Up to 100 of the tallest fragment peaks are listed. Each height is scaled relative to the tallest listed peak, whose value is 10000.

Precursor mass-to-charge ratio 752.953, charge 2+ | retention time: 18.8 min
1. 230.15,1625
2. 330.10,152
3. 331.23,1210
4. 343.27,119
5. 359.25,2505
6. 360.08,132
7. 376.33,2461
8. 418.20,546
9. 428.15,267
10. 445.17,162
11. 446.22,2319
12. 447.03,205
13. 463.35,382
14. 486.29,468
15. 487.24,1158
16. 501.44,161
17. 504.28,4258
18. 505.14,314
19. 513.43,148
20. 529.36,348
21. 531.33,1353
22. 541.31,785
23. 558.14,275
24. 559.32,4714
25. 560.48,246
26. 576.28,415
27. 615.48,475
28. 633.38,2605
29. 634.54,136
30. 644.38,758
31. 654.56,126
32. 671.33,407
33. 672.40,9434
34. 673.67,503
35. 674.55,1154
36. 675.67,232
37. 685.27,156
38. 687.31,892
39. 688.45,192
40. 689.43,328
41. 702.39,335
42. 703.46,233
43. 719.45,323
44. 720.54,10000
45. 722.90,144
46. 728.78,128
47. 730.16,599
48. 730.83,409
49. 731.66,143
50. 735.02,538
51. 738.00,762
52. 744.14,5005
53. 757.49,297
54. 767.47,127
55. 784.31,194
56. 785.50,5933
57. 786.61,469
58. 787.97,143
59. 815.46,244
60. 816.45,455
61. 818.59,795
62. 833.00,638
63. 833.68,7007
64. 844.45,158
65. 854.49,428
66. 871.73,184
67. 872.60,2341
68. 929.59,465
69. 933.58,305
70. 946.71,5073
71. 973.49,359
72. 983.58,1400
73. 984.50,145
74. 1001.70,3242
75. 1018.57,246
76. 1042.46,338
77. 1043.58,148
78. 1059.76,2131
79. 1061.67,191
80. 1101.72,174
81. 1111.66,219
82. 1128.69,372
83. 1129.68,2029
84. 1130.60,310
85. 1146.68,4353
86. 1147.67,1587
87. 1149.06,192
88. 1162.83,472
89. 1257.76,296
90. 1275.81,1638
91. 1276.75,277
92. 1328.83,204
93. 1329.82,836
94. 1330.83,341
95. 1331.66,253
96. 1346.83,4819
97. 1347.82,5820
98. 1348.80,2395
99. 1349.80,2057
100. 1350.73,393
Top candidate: [+229.1629]-ESLLLSEQK[+229.1629]
How sure: very strong, 99%
Other contenders: nothing close
PTMs: a TMT 6/10/11-plex tag on the N-terminus and a TMT 6/10/11-plex tag on K9; Calculated mass: 1503.8914 Da; Backbone bonds with an ion: 8 of 8; Source protein: CD320 antigen (CD320, Q9NPF0); Organism: Homo sapiens; Neutral mass: 1503.891 Da
Ion assignments: 720.54 (y4+); 672.40 (b4+); 833.68 (y5+); 785.50 (b5+); 946.71 (y6+); 744.14 (parent-H2O++); 559.32 (b3+); 1146.68 (y8+); 504.28 (y2+); 1001.70 (b7+); 633.38 (y3+); 359.25 (b1+); 376.33 (y1+); 872.60 (b6+); 446.22 (b2+); 1059.76 (y7+); 1129.68 (b8+); 1147.67 (y8+ M+1); 983.58 (b7-H2O+); 531.33 (a3+); 331.23 (a1+); 487.24 (y2-NH3+); 541.31 (b3-H2O+); 418.20 (a2+); 615.48 (y3-H2O+); 786.61 (b5+ M+1); 486.29 (y2-H2O+); 929.59 (y6-NH3+); 816.45 (y5-NH3+); 854.49 (b6-H2O+); 1128.69 (y8-H2O+); 702.39 (y4-H2O+); 505.14 (y2+ M+1); 1130.60 (b8+ M+1); 428.15 (b2-H2O+); 560.48 (b3+ M+1); 815.46 (y5-H2O+); 1111.66 (b8-H2O+); 447.03 (b2+ M+1); 984.50 (b7-H2O+ M+1); 634.54 (y3+ M+1); 360.08 (b1+ M+1)

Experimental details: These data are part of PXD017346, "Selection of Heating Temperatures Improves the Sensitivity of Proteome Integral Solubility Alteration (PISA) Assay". The sample was taken from Homo sapiens. Experimental condition: material: cell line lysate. enzyme=trypsin. Instrument: Orbitrap Fusion; fragmentation: CID. Expect fragment mass errors of up to 0.5 m/z.